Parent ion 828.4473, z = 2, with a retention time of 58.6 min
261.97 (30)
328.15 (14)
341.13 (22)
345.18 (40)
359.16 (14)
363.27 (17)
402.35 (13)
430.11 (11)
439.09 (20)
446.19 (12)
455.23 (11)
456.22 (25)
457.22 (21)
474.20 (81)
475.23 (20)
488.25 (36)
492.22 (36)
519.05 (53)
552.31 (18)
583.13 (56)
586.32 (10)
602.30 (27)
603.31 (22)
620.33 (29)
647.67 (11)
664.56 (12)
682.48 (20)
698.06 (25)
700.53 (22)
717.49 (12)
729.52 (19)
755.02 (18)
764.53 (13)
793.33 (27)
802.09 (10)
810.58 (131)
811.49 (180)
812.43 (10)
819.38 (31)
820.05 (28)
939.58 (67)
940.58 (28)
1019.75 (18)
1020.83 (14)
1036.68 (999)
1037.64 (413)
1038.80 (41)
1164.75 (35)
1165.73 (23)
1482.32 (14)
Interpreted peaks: 939.58 is y(8) | 1036.68 is y(9) | 519.05 is y(9)^2 | 1164.75 is y(10) | 583.13 is y(10)^2 | 698.06 is y(12)^2 | 492.22 is b(4) | 620.33 is b(5) | 345.18 is b(3)-H2O | 474.20 is b(4)-H2O | 602.30 is b(5)-H2O | 700.53 is b(6)-NH3 | 819.38 is parent-H2O^2 | 940.58 is y(8)+i | 1037.64 is y(9)+i | 1165.73 is y(10)+i
Best candidate: FNTEKPPLNNVNIR (firm, 99%)
Chemical formula: C73H118N22O22; Monoisotopic mass: 1654.8791 Da; Precursor mass error: +0.6 ppm; Explained intensity: 69%; Backbone bonds with an ion: 4 of 13; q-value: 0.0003; From protein: Oligopeptide transport system substrate-binding protein (HNR31_001697, A0A7W0BXU7); Residues: 310-323; Neutral mass: 1654.880 Da; Residues whose order the peaks leave open: F1-N2, T3-E4, P7-R14

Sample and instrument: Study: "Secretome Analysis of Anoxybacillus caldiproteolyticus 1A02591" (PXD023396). Organism: Thermaerobacillus caldiproteolyticus. Sample conditions: strain: 1A02591; material: culture supernatant (secretome); medium: casein medium (0.3% casein, 0.2% yeast extract, artificial seawater, pH 7.5); time: 12 h growth at 55°C; extract: TCA/acetone precipitated proteins, trypsin digest; genome: JAEILW000000000. The digest was prepared with trypsin. Tandem mass spectra were obtained on LTQ Orbitrap Elite by means of CID fragmentation. Fragment tolerance: 0.5 m/z.